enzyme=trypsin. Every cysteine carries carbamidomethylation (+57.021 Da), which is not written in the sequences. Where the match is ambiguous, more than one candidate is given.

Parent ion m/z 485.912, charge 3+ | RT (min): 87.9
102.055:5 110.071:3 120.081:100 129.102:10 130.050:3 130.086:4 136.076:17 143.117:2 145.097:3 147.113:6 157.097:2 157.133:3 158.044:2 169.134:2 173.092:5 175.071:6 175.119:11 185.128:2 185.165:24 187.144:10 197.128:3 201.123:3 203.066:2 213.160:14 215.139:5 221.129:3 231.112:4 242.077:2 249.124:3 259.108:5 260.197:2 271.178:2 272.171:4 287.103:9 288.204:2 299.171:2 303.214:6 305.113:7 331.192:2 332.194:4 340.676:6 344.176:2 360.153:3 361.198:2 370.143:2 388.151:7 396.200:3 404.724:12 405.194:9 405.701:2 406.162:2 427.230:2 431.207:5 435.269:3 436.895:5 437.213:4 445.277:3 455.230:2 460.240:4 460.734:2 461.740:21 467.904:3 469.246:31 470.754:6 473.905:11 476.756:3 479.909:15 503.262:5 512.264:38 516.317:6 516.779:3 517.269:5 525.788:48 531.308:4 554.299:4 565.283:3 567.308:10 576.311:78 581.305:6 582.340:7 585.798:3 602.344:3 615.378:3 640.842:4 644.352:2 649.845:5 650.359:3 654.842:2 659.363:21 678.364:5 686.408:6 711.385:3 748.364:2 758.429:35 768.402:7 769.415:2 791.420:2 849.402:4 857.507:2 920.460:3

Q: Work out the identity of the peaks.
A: 102.055 immonium E, 120.081 immonium F, 129.102 y1-H2O, 130.050 a1, 130.086 y1-NH3, 147.113 y1, 158.044 b1, 187.144 internal-TL-CO, 197.128 internal-TL-H2O, 215.139 internal-TL, 221.129 internal-FT-CO, 231.112 internal-FT-H2O, 249.124 internal-FT, 287.103 b2-H2O, 303.214 y2, 305.113 b2, 331.192 y5++, 388.151 b3-H2O, 404.724 y6++, 406.162 b3, 460.240 y7-H2O++, 460.734 y7-NH3++, 469.246 y7++, 479.909 parent-H2O+++, 516.779 y8-H2O++, 517.269 y8-NH3++, 525.788 y8++, 567.308 y9-H2O++, 576.311 y9++, 640.842 y10-H2O++, 644.352 y5-NH3, 649.845 y10++, 791.420 y6-NH3, 920.460 y7-NH3

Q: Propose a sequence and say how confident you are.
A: (fo)-EFTLEFSRDRK
Chance of being right: 85%